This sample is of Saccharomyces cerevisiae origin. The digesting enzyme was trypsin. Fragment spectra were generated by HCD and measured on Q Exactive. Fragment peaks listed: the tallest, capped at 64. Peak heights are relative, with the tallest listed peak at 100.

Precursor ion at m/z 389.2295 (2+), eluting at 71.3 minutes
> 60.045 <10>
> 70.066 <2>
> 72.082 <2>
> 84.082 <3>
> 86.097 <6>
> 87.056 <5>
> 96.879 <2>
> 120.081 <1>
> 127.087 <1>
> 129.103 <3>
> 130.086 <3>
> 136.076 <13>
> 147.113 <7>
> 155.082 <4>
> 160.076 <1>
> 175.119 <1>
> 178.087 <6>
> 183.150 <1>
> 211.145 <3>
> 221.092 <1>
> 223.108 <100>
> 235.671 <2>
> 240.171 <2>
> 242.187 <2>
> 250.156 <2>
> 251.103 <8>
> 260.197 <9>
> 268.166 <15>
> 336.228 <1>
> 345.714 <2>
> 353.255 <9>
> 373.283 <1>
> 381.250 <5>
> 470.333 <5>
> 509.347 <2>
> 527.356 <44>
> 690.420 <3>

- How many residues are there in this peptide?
  7 residues in total.

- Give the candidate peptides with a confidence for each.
  1. SYGPLIK (confidence 0.99)

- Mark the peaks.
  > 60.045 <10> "a1"
> 70.066 <2> "P immonium"
> 72.082 <2> "unknown"
> 84.082 <3> "K-17 immonium"
> 86.097 <6> "L/I immonium"
> 87.056 <5> "unknown"
> 96.879 <2> "unknown"
> 120.081 <1> "unknown"
> 127.087 <1> "GP-28 internal"
> 129.103 <3> "y1-18"
> 130.086 <3> "y1-17"
> 136.076 <13> "Y immonium"
> 147.113 <7> "y1"
> 155.082 <4> "GP internal"
> 160.076 <1> "unknown"
> 175.119 <1> "unknown"
> 178.087 <6> "unknown"
> 183.150 <1> "PL-28 internal"
> 211.145 <3> "PL internal"
> 221.092 <1> "YG internal"
> 223.108 <100> "a2"
> 235.671 <2> "y4(2+)"
> 240.171 <2> "unknown"
> 242.187 <2> "y2-18"
> 250.156 <2> "unknown"
> 251.103 <8> "b2"
> 260.197 <9> "y2"
> 268.166 <15> "GPL internal"
> 336.228 <1> "unknown"
> 345.714 <2> "y6(2+)"
> 353.255 <9> "unknown"
> 373.283 <1> "y3"
> 381.250 <5> "GPLI internal"
> 470.333 <5> "y4"
> 509.347 <2> "unknown"
> 527.356 <44> "y5"
> 690.420 <3> "y6"

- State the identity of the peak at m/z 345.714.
  The peak at m/z 345.714 is assigned to y6(2+), which represents the last 6 residues (YGPLIK), charge 2+.

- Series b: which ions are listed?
  b2.